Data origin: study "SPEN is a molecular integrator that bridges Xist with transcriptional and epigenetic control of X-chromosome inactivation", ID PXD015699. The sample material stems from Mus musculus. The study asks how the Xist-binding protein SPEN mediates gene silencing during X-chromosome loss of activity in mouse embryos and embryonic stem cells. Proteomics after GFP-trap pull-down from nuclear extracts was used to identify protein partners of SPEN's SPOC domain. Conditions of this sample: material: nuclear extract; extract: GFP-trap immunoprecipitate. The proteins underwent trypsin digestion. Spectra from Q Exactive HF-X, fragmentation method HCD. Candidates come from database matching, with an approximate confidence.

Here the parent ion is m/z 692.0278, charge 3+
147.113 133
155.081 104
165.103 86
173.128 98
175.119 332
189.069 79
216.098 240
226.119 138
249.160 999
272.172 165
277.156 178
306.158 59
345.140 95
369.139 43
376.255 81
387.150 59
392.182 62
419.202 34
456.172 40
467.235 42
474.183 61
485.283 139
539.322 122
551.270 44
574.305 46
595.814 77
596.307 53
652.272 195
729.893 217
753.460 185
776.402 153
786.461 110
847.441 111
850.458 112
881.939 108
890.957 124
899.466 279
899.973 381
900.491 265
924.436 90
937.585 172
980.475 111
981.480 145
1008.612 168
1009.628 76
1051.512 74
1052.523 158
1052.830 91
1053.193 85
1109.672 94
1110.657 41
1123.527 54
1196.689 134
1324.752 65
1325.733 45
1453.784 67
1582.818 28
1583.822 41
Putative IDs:
- YISQEEQSTAALTLYTKK - high, 99%
Modifications: none
Molecular formula: C92H148N22O32
Theoretical neutral mass: 2073.0630 Da
Precursor error: -0.7 ppm
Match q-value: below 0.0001
Species: Mus musculus
Order not fixed by the main ion series: Y1-I2, S3-Q4, A11-L12, T13-L14, T16-K17
Interpreted peaks:
ion	m/z
y1	147.113
a2	249.160
b2	277.156
SQE internal	345.140
QEE-H2O internal	369.139
y3	376.255
QEE internal	387.150
SQEE internal	474.183
y4	539.322
y6	753.460
y15-NH3²⁺	847.441
y16-NH3²⁺	890.957
y16²⁺	899.466
y16²⁺+i	899.973
y8	937.585
y9	1008.612
y10	1109.672
y11	1196.689
y12	1324.752
y13	1453.784
y14	1582.818
y14+i	1583.822